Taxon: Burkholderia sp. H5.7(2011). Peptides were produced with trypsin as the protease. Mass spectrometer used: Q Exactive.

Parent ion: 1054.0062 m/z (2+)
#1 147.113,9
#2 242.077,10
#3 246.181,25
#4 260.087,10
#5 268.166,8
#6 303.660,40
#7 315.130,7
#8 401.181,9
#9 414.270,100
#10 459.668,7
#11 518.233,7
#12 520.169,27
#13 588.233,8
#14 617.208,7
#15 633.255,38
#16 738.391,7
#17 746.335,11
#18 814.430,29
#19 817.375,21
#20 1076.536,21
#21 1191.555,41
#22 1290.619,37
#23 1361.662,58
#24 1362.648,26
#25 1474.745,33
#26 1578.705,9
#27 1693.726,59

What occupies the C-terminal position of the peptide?
K, lysine.

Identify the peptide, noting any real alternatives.
DSGMELLAVDFDERDPAVK
Confidence: 0.99
Other possibilities: none in contention

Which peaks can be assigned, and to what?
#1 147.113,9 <y1>
#2 242.077,10 <b3-H2O>
#3 246.181,25 <y2>
#4 260.087,10 <b3>
#5 268.166,8 <internal PAV>
#6 303.660,40 <unassigned>
#7 315.130,7 <unassigned>
#8 401.181,9 <unassigned>
#9 414.270,100 <y4>
#10 459.668,7 <unassigned>
#11 518.233,7 <unassigned>
#12 520.169,27 <b5>
#13 588.233,8 <unassigned>
#14 617.208,7 <unassigned>
#15 633.255,38 <b6>
#16 738.391,7 <unassigned>
#17 746.335,11 <b7>
#18 814.430,29 <y7>
#19 817.375,21 <b8>
#20 1076.536,21 <y9>
#21 1191.555,41 <y10>
#22 1290.619,37 <y11>
#23 1361.662,58 <y12>
#24 1362.648,26 <unassigned>
#25 1474.745,33 <y13>
#26 1578.705,9 <b14>
#27 1693.726,59 <b15>

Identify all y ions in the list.
y1, y2, y4, y7, y9, y10, y11, y12 and y13.

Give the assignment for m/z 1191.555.
Ion: y10. m/z: 1191.555. Corresponds to the last 10 residues (DFDERDPAVK), charge 1+.